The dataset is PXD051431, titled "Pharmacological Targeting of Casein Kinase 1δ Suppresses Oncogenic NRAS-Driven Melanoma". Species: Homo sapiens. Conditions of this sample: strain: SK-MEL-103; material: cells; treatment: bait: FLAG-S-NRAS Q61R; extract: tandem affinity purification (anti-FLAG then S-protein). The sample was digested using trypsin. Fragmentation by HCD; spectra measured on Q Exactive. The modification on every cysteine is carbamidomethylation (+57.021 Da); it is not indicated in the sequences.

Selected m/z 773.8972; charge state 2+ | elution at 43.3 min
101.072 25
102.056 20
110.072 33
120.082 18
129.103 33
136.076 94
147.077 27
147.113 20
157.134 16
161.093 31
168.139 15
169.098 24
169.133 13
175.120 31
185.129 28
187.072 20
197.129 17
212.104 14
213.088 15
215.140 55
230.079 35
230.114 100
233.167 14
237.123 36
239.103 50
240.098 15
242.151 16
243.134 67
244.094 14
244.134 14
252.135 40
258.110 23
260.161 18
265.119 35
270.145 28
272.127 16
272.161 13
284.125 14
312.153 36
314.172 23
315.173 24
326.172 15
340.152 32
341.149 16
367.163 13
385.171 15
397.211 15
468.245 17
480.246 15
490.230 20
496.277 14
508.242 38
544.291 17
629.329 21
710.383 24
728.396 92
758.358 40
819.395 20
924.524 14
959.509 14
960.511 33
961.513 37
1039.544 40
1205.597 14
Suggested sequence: IEGSNKVPVDPATYG
Confidence: confident, 99%
Modified residues: none
Theoretical neutral mass: 1545.7675 Da
Error: +8.0 ppm
Matched intensity: 41%
Bonds covered: 7 of 14
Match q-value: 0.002
Source protein: Gelsolin (GSN, P06396)
Stretches of unproven order: I1-E2, G3-K6, P8-V9, P11-A12, Y14-G15
Annotation:
m/z 136.076: imm(Y)
m/z 728.396: b7
m/z 243.134: b2
m/z 215.140: a2
m/z 239.103: y2
m/z 1039.544: b10
m/z 252.135: int PAT-H2O
m/z 508.242: y5
m/z 340.152: y3
m/z 270.145: int PAT
m/z 710.383: b7-H2O
m/z 629.329: b6
m/z 490.230: y5-H2O
m/z 819.395: y8
m/z 102.056: imm(E)
m/z 385.171: int DPAT
m/z 480.246: int PVDPA
m/z 284.125: int DPA
m/z 924.524: b9
m/z 272.161: a3